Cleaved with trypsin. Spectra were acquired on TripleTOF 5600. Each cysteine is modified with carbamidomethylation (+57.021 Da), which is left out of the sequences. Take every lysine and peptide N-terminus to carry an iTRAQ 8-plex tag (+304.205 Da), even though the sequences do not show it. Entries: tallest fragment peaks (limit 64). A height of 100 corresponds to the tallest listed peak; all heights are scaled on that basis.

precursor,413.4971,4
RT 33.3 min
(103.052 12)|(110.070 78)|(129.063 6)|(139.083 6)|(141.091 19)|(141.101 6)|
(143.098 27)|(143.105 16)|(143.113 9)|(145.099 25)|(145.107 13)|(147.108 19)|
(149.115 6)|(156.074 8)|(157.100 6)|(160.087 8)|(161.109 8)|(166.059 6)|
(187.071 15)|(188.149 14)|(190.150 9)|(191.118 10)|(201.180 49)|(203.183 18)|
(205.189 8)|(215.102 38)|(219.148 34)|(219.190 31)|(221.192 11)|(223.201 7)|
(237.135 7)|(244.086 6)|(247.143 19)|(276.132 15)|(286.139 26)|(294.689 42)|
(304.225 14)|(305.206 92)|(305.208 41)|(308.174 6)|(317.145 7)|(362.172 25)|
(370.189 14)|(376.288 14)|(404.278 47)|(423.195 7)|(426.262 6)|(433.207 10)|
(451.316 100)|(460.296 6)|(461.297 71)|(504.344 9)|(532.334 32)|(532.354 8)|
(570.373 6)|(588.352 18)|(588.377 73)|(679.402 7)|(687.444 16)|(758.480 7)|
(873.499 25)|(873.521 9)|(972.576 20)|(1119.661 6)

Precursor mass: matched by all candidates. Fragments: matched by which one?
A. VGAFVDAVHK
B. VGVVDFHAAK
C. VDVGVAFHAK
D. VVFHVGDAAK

Candidate A.

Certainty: 99%
Assigned peaks: 451.316 -> y1 | 588.377 -> y2 | 294.689 -> y2++ | 687.444 -> y3 | 758.480 -> y4 | 873.499 -> y5 | 972.576 -> y6 | 1119.661 -> y7 | 404.278 -> b1 | 461.297 -> b2 | 532.334 -> b3 | 679.402 -> b4 | 376.288 -> a1 | 504.344 -> a3 | 187.071 -> int. DA | 215.102 -> int. VD | 219.148 -> int. FV-CO | 237.135 -> int. VH | 247.143 -> int. FV | 276.132 -> int. GAF | 286.139 -> int. VDA | 423.195 -> int. DAVH | 433.207 -> int. AFVD | 110.070 -> Imm-H | 305.208 -> tag ion